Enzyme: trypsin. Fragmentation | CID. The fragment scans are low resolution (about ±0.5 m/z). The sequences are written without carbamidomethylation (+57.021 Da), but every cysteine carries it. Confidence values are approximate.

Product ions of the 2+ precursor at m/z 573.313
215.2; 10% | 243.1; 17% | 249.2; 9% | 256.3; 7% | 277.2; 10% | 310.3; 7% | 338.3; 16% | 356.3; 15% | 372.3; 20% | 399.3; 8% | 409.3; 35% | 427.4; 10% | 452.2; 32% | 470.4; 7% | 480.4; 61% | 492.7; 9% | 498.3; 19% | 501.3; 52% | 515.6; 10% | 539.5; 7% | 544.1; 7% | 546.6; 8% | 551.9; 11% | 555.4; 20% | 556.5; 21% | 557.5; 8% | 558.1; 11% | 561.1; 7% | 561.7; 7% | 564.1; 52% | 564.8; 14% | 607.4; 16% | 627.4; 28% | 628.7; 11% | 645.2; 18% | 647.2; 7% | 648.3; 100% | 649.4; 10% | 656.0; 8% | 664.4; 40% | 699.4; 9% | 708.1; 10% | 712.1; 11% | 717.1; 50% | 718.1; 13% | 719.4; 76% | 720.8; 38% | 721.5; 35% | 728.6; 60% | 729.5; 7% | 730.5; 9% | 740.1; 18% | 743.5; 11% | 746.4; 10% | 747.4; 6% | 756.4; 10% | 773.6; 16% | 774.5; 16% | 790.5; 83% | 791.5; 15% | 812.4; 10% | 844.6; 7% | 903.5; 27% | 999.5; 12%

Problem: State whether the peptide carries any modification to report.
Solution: No modifications to list.

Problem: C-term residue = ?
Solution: Lysine, K.

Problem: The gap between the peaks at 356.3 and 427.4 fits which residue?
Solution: That is a gap of 71.1, so it matches alanine (A) (residue mass 71.0).

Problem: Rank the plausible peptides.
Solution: ELIAAFEPQK, 99%

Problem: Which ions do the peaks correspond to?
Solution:
m/z 215.2: a2
m/z 243.1: b2
m/z 338.3: b3-18
m/z 356.3: b3
m/z 372.3: y3
m/z 399.3: a4
m/z 409.3: b4-18
m/z 427.4: b4
m/z 452.2: y8(2+)
m/z 470.4: a5
m/z 480.4: b5-18
m/z 498.3: b5
m/z 501.3: y4
m/z 564.1: precursor-18(2+)
m/z 627.4: b6-18
m/z 648.3: y5
m/z 649.4: y5+i
m/z 719.4: y6
m/z 746.4: a7
m/z 756.4: b7-18
m/z 774.5: b7
m/z 790.5: y7
m/z 791.5: y7+i
m/z 903.5: y8
m/z 999.5: b9